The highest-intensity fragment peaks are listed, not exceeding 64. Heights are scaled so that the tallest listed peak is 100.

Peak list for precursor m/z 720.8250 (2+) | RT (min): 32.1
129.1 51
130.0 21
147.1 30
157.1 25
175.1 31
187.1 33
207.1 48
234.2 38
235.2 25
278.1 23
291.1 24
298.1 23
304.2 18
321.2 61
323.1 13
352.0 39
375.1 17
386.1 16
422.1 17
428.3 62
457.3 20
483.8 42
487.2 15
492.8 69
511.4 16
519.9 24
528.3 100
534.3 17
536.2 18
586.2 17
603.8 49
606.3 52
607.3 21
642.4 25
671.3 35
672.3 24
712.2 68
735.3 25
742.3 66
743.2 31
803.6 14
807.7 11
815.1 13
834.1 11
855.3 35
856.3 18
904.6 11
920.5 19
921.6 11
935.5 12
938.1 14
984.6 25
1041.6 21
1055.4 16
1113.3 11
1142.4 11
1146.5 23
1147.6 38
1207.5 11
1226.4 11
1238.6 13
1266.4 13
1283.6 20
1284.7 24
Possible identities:
1. SFC(triox)AEIAHNVSSK [0.90]
PTMs: trioxidation on C3
Precursor error: +0.2 ppm
Explained intensity: 50%
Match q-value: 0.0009
Observed mass: 1439.635 Da
Matched peaks:
129.1 51 y1-H2O
130.0 21 ?
147.1 30 y1
157.1 25 ?
175.1 31 ?
187.1 33 ?
207.1 48 a2
234.2 38 y2
235.2 25 b2
278.1 23 ?
291.1 24 ?
298.1 23 ?
304.2 18 y3-NH3
321.2 61 y3
323.1 13 ?
352.0 39 ?
375.1 17 ?
386.1 16 b3
422.1 17 ?
428.3 62 y8++
457.3 20 b4
483.8 42 ?
487.2 15 ?
492.8 69 y9++
511.4 16 b9++
519.9 24 ?
528.3 100 y10++
534.3 17 y5
536.2 18 ?
586.2 17 b5
603.8 49 y11++
606.3 52 ?
607.3 21 ?
642.4 25 ?
671.3 35 y6
672.3 24 ?
712.2 68 prec-H2O++
735.3 25 ?
742.3 66 y7
743.2 31 y7 isotope
803.6 14 ?
807.7 11 ?
815.1 13 ?
834.1 11 ?
855.3 35 ?
856.3 18 ?
904.6 11 ?
920.5 19 ?
921.6 11 ?
935.5 12 ?
938.1 14 ?
984.6 25 y9
1041.6 21 ?
1055.4 16 ?
1113.3 11 ?
1142.4 11 ?
1146.5 23 ?
1147.6 38 ?
1207.5 11 b11
1226.4 11 ?
1238.6 13 ?
1266.4 13 ?
1283.6 20 ?
1284.7 24 ?

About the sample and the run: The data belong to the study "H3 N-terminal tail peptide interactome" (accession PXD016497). The sample under study is from Xenopus laevis. Sample details: material: egg extract; extract: biotinylated H3.3 N-terminal tail peptide pull-down, streptavidin beads. The enzyme used for digestion was trypsin. The measurements used Orbitrap Fusion as the mass spectrometer and HCD for fragmentation. The fragment scans are low resolution (about ±0.5 m/z).